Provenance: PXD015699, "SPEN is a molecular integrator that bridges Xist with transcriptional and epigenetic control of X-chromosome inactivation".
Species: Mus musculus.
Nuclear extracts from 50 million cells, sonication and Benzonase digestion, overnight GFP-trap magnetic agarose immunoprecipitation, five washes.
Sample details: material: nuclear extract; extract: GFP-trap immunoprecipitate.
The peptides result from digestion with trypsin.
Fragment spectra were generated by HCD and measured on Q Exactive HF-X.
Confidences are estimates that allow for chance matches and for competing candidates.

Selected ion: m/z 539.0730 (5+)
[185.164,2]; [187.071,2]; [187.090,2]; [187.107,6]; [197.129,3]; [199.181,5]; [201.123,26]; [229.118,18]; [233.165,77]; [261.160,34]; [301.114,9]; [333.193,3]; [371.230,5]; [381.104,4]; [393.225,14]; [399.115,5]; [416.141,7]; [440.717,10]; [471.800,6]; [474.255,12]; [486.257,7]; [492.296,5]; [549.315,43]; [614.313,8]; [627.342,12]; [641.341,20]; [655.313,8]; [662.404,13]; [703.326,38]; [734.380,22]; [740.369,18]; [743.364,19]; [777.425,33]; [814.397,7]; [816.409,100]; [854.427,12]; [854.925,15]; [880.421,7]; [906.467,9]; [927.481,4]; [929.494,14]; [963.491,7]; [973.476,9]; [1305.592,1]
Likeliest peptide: KEIDQEAAVEVSQLRDPQHDLDR
Match probability: 0.90
Monoisotopic mass: 2690.3260 Da | Error: +1.0 ppm | Backbone bonds with an ion: 9 of 22 | Taxon: Mus musculus | Stretches of unproven order: K1-I3, A8-V9, E10-V11, S12-D16, P17-Q18, H19-R23
Labelled peaks: b(3) = 371.230, y(7)++ = 440.717, b(4) = 486.257, b(5) = 614.313, y(5) = 655.313, y(12)++ = 740.369, b(6) = 743.364, b(7) = 814.397, y(14)++ = 854.427, y(14)++ M+1 = 854.925, y(7) = 880.421, b(16)++ = 906.467
Probable second peptide in the scan: FLIDNPTEK (2+, m/z 538.79): b(2) = 261.160, y(4) = 474.255, y(6) = 703.326, y(7) = 816.409, y(8) = 929.494